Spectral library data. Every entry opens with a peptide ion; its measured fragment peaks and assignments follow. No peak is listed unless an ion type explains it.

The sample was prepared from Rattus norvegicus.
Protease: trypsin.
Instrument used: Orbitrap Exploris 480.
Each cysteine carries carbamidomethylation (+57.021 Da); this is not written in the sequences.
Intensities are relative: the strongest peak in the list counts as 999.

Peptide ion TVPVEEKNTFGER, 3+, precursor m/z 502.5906
• {120.081, 252} (imm F)
• {173.128, 999} (a2)
• {175.119, 507} (y1)
• {201.123, 366} (b2)
• {361.183, 157} (y3)
• {508.251, 137} (y4)
• {546.260, 170} (y9-H2O(2+))
• {609.301, 162} (y5)
• {723.342, 237} (y6)
• {851.437, 185} (y7)
• {980.481, 146} (y8)
• {1109.522, 349} (y9)
• {1208.591, 185} (y10)
• {1305.643, 242} (y11)
ID confidence: 99%

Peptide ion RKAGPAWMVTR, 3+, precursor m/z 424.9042
• {159.092, 700} (imm W)
• {175.119, 942} (y1)
• {259.140, 216} (y2-NH3)
• {276.168, 182} (y2)
• {375.235, 573} (y3)
• {413.262, 245} (b4)
• {506.275, 999} (y4)
• {553.357, 634} (a6)
• {581.351, 471} (b6)
• {692.355, 554} (y5)
• {739.436, 686} (a7)
• {763.392, 237} (y6)
• {767.431, 182} (b7)
ID confidence: 99%